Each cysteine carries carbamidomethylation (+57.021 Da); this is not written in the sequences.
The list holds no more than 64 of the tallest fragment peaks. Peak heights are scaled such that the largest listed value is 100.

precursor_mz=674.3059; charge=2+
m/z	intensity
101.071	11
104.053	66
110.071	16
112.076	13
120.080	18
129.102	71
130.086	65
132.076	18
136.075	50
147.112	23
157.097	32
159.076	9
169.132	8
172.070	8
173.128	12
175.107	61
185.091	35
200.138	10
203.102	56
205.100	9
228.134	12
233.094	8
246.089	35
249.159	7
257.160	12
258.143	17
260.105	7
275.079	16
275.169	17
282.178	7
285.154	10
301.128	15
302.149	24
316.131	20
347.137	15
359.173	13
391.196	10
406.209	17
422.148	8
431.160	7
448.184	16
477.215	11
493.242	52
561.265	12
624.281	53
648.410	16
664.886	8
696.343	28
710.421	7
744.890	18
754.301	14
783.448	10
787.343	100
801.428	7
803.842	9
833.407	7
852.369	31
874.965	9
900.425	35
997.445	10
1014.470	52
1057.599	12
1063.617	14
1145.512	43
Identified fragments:
* 101.071 = Imm-Q
* 104.053 = Imm-M
* 129.102 = y1-H2O
* 130.086 = y1-NH3
* 136.075 = Imm-Y
* 147.112 = y1
* 175.107 = a2
* 185.091 = b2-H2O
* 200.138 = internal NL-CO
* 203.102 = b2
* 205.100 = internal TM-CO
* 228.134 = internal NL
* 233.094 = internal TM
* 246.089 = internal MN
* 257.160 = y2-H2O
* 258.143 = y2-NH3
* 260.105 = internal MQ
* 275.169 = y2
* 316.131 = b3-H2O
* 347.137 = internal TMN
* 359.173 = internal MNL
* 391.196 = internal NLY
* 406.209 = y3
* 431.160 = b4-NH3
* 448.184 = b4
* 493.242 = y4
* 561.265 = b5
* 624.281 = y5
* 787.343 = y6
* 900.425 = y7
* 997.445 = y8-NH3
* 1014.470 = y8
* 1145.512 = y9
Call: TTMNLYMSMQK
Match confidence: 0.99
Elemental formula: C56H94N14O18S3; Theoretical neutral mass: 1346.6033 Da; Precursor mass error: -4.5 ppm; Share of listed intensity explained: 71%; Cleavages seen: 9 of 10; Protein match: WASH complex subunit 4 (WASHC4, Q2M389); Position in protein: 456-466; Taxon: Homo sapiens; Precursor neutral mass: 1346.597 Da; Stretches of unproven order: none

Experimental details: Sample organism: Homo sapiens. Sample details: material: cultured cells; method: SILAC triplex (light, medium, heavy), Q Exactive HCD DDA; mixed cell types: embryonic stem cells, embryonic stem cell-derived MSC, bone marrow-derived MSC; extract: cytosolic protein fraction; fraction: 11. Digestion enzyme: trypsin. Peptide fragmentation: HCD.